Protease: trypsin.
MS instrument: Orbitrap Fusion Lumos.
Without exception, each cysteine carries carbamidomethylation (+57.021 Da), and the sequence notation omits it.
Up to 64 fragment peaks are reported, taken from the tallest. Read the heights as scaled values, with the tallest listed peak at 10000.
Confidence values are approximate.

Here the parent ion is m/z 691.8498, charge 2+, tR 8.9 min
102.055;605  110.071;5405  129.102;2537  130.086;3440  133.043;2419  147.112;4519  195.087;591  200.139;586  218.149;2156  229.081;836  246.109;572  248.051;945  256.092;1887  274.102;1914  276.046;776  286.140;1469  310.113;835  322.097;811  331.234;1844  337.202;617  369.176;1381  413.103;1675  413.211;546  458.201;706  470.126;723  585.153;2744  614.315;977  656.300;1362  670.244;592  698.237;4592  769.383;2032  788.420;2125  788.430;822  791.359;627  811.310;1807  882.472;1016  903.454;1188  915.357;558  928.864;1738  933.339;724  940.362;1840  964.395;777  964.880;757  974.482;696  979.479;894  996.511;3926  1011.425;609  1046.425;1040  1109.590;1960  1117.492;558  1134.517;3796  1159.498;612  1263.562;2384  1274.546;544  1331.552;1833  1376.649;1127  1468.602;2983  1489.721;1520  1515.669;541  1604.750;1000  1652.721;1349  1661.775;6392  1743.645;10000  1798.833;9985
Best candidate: GDTINLLDQHEK
Probability: 0.99
Chemical formula: C58H95N17O22
Theoretical neutral mass: 1381.6838 Da
Mass error: +0.9 ppm
Bonds covered: 7 of 11
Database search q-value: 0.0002
Measured neutral mass: 1381.685 Da
Marked peaks:
imm(E) 102.055
imm(H) 110.071
y1-H2O 129.102
y1-NH3 130.086
y1 147.112
a3 246.109
b3-H2O 256.092
b3 274.102
b4-H2O 369.176
y3 413.211
b6 614.315
y5 656.300
y6 769.383
y7 882.472
y8-NH3 979.479
y8 996.511
y9 1109.590